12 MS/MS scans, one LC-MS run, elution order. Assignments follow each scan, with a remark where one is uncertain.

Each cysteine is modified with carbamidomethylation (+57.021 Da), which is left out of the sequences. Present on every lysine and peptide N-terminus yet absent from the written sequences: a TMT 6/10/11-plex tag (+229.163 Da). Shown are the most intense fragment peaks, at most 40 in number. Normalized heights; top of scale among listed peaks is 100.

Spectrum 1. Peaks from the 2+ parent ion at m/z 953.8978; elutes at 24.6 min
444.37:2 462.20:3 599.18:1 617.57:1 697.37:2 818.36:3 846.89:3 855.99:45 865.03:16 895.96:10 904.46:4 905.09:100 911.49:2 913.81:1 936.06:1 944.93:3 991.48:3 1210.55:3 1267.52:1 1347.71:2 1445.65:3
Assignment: SGS(ph)RPQS(ph)PSGDAESR
Conf.: very low
Other contenders: S(ph)GSRPQS(ph)PSGDAESR [very low]
Peak assignments for the first candidate: 462.20 y4 | 697.37 b4 | 818.36 y8 | 904.46 b6-H2O | 905.09 prec-H3PO4(2+) | 944.93 prec-H2O(2+) | 991.48 b7-H3PO4 | 1210.55 y11 | 1347.71 b11-H3PO4 | 1445.65 b11

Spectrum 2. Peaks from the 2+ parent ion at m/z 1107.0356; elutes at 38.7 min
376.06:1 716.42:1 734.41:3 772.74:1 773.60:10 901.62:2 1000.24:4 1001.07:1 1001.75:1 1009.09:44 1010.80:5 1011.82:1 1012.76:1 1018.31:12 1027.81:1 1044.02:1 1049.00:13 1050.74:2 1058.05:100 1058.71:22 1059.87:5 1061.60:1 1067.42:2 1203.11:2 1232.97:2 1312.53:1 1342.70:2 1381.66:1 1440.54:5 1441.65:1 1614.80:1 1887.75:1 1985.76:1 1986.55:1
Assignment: KADS(ph)RSES(ph)PTCK
Conf.: low
Other contenders: KADSRS(ph)ES(ph)PTCK [low]
Protein match: FXYD domain-containing ion transport regulator 7 (Fxyd7, P59648)
Species: Mus musculus
Peak assignments for the first candidate: 734.41 y4 | 773.60 b3 | 1058.05 prec-H3PO4(2+) | 1342.70 y9-H3PO4 | 1381.66 b8-H3PO4 | 1440.54 y9 | 1441.65 y9 isotope

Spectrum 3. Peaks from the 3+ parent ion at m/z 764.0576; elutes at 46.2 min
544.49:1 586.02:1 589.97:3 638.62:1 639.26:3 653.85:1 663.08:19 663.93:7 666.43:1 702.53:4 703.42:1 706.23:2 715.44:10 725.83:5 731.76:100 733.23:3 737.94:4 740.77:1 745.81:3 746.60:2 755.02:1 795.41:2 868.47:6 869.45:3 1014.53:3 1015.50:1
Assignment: ENS(ph)AAPSPGRPQSASPAK
Conf.: low
Other contenders: ENSAAPS(ph)PGRPQSASPAK [very low]
Protein match: Paralemmin-1 (Palm, Q9Z0P4)
Species: Mus musculus
Peak assignments for the first candidate: 589.97 b10-H3PO4(2+) | 663.08 y11(2+) | 731.76 prec-H3PO4(3+) | 868.47 b7-H3PO4 | 869.45 b7-H3PO4 isotope | 1014.53 y8 | 1015.50 y8 isotope

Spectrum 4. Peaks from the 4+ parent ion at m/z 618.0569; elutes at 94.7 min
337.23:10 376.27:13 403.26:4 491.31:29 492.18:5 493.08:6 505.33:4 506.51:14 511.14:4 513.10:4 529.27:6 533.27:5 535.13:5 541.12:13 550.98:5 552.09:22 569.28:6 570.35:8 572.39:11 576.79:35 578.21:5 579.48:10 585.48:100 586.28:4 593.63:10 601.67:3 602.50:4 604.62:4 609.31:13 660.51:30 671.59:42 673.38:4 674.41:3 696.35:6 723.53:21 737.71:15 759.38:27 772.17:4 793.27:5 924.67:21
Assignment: RQSES(ph)IAAPPVASEDMDK
Conf.: moderate
Other contenders: RQS(ph)ESIAAPPVASEDMDK [very low]
Protein match: DmX-like protein 2 (Dmxl2, Q8BPN8)
Species: Mus musculus
Peak assignments for the first candidate: 376.27 y1 | 491.31 y2 | 492.18 y2 isotope | 576.79 b8(2+) or b9-H3PO4(2+) | 593.63 prec-H3PO4(4+) | 723.53 b11(2+) | 759.38 b12(2+) | 924.67 b15(2+)

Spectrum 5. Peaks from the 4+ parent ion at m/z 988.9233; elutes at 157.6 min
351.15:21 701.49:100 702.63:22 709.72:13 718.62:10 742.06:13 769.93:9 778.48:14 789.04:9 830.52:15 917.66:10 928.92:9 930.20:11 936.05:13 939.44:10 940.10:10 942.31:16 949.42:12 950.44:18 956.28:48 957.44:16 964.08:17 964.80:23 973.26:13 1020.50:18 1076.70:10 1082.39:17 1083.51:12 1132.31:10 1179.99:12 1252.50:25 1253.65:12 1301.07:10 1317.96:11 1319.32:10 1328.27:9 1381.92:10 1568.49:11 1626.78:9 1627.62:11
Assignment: GSAES(ph)PDEGITTTEGEGECEQT(ph)PEELEPVEK
Conf.: low
Other contenders: GS(ph)AESPDEGITTTEGEGECEQT(ph)PEELEPVEK [very low]
Peak assignments for the first candidate: 351.15 y4(2+) | 701.49 y4 | 702.63 y4 isotope | 778.48 b13(2+) | 830.52 y5 | 936.05 b16(2+) | 1082.39 b8 | 1083.51 b8 isotope | 1252.50 b10 | 1253.65 b10 isotope | 1328.27 b22(2+) | 1381.92 y10-H3PO4 | 1626.78 b27(2+)

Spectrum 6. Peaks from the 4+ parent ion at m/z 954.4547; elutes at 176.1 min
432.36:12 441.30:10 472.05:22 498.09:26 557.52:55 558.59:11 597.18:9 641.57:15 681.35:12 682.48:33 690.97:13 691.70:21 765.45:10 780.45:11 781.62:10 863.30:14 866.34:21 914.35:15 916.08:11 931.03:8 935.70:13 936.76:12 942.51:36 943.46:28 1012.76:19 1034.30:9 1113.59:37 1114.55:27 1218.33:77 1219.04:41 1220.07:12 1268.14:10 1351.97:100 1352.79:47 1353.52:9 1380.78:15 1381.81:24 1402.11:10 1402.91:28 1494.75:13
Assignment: GPSPLVTMTPAVPAVT(ph)PVDEESSDGEPDQEAVQR
Conf.: very low
Other contenders: GPSPLVTMTPAVPAVTPVDEESS(ph)DGEPDQEAVQR [very low]; GPSPLVTMTPAVPAVTPVDEES(ph)SDGEPDQEAVQR [very low]
Peak assignments for the first candidate: 441.30 b7(2+) | 472.05 y8(2+) | 557.52 b9(2+) | 641.57 b11(2+) | 681.35 b5 | 690.97 b12(2+) | 780.45 b6 | 942.51 y8 | 943.46 y8 isotope | 1113.59 b9 | 1114.55 b9 isotope | 1218.33 y22(2+) | 1219.04 y23-H3PO4(2+) | 1351.97 y25(2+) | 1380.78 b12 | 1402.11 y26(2+)

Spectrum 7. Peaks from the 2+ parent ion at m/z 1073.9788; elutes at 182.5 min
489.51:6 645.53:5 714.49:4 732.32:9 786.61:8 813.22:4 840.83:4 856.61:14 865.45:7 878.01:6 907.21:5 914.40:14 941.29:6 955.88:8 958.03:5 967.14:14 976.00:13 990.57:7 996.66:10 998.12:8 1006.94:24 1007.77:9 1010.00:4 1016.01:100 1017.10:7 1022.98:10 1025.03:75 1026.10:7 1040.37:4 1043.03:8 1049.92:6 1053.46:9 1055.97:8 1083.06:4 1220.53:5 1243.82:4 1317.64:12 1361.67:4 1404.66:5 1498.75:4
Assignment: SATSS(ph)SPGS(ph)PLHSLETSL
Conf.: very low
Other contenders: SATSSS(ph)PGS(ph)PIHSLETSL [very low]; SATSS(ph)SPGS(ph)PIHSLETSL [very low]; SATS(ph)SSPGS(ph)PIHSLETSL [very low]
Peak assignments for the first candidate: 489.51 b3 | 645.53 b5-H3PO4 | 732.32 b6-H3PO4 | 786.61 y7 or y14(2+) | 865.45 b15-H3PO4(2+) | 914.40 b15(2+) | 996.66 y9 | 1025.03 prec-H3PO4(2+) | 1053.46 b9-H3PO4 | 1317.64 y12 | 1361.67 b11 | 1404.66 y13 | 1498.75 b12

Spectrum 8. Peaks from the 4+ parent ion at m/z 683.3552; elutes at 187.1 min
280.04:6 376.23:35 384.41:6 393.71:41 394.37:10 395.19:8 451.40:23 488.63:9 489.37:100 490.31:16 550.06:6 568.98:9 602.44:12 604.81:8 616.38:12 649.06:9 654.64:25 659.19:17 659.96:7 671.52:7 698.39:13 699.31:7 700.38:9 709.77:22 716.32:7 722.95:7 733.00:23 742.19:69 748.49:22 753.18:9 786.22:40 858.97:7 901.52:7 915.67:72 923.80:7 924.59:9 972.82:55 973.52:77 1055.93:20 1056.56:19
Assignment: DTQDIVHDLES(ph)PGIDPSIIK
Conf.: moderate
Other contenders: DT(ph)QDIVHDLESPGIDPSIIK [very low]
Protein match: Microtubule-actin cross-linking factor 1, isoforms 6/7 (Macf1, Q69ZZ9)
Species: Mus musculus
Peak assignments for the first candidate: 376.23 y1 | 393.71 y5(2+) | 451.40 y6(2+) or b6(2+) | 489.37 y2 | 490.31 y2 isotope | 602.44 y3 | 659.19 prec-H3PO4(4+) | 671.52 y4-H2O | 698.39 b10(2+) | 733.00 y11(2+) or b11-H3PO4(2+) | 786.22 y5 | 858.97 b13(2+) | 915.67 y14(2+) or b14(2+) | 923.80 b15-H3PO4(2+) | 1055.93 b17-H2O(2+)

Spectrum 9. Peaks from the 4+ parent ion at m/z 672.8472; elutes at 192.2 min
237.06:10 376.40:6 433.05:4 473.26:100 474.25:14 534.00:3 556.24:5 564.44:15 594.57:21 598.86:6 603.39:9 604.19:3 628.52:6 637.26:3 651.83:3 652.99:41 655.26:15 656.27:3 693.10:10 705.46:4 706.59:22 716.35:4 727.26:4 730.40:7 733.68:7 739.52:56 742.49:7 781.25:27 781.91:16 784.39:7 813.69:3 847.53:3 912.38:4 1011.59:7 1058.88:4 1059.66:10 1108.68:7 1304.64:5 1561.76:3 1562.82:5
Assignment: GFS(ph)FVASSLVQEPSQQDVPK
Conf.: very low
Other contenders: GFSFVAS(ph)SLVQEPSQQDVPK [very low]; GFSFVASS(ph)LVQEPSQQDVPK [very low]
Peak assignments for the first candidate: 237.06 y2(2+) | 376.40 y1 | 473.26 y2 | 474.25 y2 isotope | 564.44 y8(2+) | 603.39 b9(2+) | 652.99 b10(2+) | 693.10 y10(2+) | 730.40 b4-H2O | 742.49 y11(2+) | 781.25 b13-H3PO4(2+) or b12(2+) | 847.53 b5 | 1058.88 b17(2+) | 1059.66 b18-H3PO4(2+) | 1304.64 b10 | 1561.76 b12

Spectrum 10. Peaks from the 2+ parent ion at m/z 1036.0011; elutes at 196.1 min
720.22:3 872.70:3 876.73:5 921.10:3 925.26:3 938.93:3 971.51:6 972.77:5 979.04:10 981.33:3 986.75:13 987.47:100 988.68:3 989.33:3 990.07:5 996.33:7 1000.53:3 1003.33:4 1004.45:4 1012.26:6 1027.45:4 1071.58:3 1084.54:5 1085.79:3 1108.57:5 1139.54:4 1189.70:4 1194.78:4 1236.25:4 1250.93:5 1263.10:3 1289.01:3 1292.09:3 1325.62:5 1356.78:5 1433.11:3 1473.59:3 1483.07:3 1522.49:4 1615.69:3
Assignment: TGLEELVLSEMNS(ph)PSR
Conf.: very low
Other contenders: TGLEELVLSEMNSPS(ph)R [very low]; TGLEELVLS(ph)EMNSPSR [very low]
Peak assignments for the first candidate: 971.51 b7 | 986.75 prec-H3PO4(2+) | 1084.54 b8

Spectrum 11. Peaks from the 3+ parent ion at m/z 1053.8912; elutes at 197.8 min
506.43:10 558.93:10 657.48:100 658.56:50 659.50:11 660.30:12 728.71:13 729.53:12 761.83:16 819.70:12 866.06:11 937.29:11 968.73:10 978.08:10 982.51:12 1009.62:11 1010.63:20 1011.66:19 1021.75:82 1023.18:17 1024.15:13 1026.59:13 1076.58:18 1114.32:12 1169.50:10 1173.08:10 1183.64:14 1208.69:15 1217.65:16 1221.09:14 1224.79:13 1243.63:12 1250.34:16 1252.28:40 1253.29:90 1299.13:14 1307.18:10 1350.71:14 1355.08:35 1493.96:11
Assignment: VASS(ph)VEQLNIIEDEVSQPLAAPPSK
Conf.: low
Other contenders: VAS(ph)SVEQLNIIEDEVSQPLAAPPSK [low]
Protein match: Membrane-associated phosphatidylinositol transfer protein 2 (Pitpnm2, Q6ZPQ6)
Species: Mus musculus
Peak assignments for the first candidate: 657.48 y4 | 658.56 y4 isotope | 968.73 b15(2+) | 982.51 a7 | 1009.62 y8 | 1224.79 y10 | 1252.28 b21(2+) | 1253.29 y21(2+) | 1350.71 b10

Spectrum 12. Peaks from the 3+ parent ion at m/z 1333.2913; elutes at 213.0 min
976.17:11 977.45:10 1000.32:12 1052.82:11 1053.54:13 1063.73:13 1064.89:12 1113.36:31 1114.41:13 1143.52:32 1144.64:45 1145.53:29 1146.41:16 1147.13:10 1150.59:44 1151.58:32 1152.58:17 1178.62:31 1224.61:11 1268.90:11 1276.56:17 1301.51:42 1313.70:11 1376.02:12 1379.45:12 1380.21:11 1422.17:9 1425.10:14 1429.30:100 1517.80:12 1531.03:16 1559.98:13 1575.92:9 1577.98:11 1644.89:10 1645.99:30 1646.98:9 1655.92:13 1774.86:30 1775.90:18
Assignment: EGSLGDELLPLGYAEPEPQEGAS(ph)AGAPS(ph)PTLELASR
Conf.: very low
Other contenders: EGSLGDELLPLGYAEPEPQEGAS(ph)AGAPSPTLELAS(ph)R [very low]
Peak assignments for the first candidate: 1000.32 y19(2+) | 1053.54 y9 | 1113.36 b19(2+) or y21(2+) | 1143.52 b9 | 1150.59 y10 | 1151.58 y10 isotope | 1376.02 b26-H3PO4(2+) | 1379.45 y27-H3PO4(2+) or y26(2+) | 1425.10 b26(2+) | 1644.89 b14 or y16 | 1655.92 b30(2+)

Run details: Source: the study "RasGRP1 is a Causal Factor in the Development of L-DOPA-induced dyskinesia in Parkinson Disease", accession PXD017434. Species: Mus musculus. The study asks how striatal RasGRP1 contributes to L-DOPA-induced dyskinesia in a 6-hydroxydopamine lesioned mouse model of Parkinson disease. Striatum from wild type and RasGRP1 knockout mice treated with L-DOPA was analysed by TMT-labelled phosphoproteomics, with both genotypes multiplexed in each plex. The proteins underwent trypsin digestion. Spectra were acquired by CID fragmentation; the instrument was Orbitrap Fusion. MS2 resolution: low (0.5 m/z tolerance).